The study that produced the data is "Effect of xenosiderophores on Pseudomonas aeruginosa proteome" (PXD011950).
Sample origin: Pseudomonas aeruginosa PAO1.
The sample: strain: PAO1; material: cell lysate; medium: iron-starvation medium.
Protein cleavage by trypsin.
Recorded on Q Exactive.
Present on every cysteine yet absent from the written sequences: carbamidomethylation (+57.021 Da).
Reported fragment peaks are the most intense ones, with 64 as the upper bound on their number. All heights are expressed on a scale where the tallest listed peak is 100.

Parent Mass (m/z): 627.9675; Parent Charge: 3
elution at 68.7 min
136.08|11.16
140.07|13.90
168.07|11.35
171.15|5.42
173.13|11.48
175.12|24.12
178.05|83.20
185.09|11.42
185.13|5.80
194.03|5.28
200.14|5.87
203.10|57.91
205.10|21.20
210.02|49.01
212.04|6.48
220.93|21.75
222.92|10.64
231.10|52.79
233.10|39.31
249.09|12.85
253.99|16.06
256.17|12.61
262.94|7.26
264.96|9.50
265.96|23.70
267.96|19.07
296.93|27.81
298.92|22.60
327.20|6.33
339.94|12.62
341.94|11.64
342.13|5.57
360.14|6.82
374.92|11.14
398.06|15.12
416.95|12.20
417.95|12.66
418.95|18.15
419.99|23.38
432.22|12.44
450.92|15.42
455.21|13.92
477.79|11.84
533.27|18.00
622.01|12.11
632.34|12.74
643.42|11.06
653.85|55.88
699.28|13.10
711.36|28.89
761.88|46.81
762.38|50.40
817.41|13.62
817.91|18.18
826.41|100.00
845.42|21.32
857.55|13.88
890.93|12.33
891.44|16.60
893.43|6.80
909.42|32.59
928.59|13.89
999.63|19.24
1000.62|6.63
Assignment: TEETDGYRAVQVTAGER
Probability correct: 99%
Modifications: none
Theoretical neutral mass: 1880.8864 Da
Precursor mass error: -3.1 ppm
Source protein: Large ribosomal subunit protein uL3 (rplC, Q9HWD5)
Position in protein: 40-56
Measured neutral mass: 1880.881 Da
Order not fixed by the main ion series: G6-Q11, A14-E16
Peak annotations: 136.08 immonium Y; 175.12 y1; 203.10 a2; 231.10 b2; 327.20 int. VQV; 342.13 b3-H2O; 360.14 b3; 432.22 y4; 533.27 y5; 632.34 y6; 653.85 y12 2+; 711.36 y13 2+; 761.88 y14 2+; 762.38 y14 2+ 13C; 817.41 y15-H2O 2+; 817.91 y15-H2O 2+ 13C; 826.41 y15 2+; 890.93 y16 2+; 891.44 y16 2+ 13C